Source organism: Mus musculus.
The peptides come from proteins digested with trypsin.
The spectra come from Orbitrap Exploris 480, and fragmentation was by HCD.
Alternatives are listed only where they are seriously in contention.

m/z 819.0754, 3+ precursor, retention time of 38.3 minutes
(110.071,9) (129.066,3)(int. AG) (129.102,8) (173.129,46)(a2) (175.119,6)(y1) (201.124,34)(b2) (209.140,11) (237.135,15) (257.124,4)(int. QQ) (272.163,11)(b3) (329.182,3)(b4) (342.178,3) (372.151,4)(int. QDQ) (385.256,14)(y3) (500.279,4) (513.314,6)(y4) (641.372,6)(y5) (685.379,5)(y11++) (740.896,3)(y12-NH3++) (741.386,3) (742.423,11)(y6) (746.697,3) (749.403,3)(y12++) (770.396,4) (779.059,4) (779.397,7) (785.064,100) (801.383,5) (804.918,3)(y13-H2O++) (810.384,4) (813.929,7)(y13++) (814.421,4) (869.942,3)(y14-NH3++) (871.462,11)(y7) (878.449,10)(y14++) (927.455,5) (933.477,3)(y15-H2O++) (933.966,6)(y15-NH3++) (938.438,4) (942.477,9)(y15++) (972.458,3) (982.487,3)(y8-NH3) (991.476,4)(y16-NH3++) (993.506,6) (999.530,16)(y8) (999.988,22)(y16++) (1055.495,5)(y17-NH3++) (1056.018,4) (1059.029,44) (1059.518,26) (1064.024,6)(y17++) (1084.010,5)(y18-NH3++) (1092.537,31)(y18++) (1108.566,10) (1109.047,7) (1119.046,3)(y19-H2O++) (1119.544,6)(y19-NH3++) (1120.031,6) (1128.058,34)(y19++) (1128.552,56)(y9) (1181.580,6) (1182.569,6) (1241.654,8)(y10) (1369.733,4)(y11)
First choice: SLAGQDQEEQKLEQETQQPLR 99%
Elemental formula: C101H167N31O40
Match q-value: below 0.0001
Measured neutral mass: 2454.204 Da
Residues the ladder does not order: S1-L2, P19-L20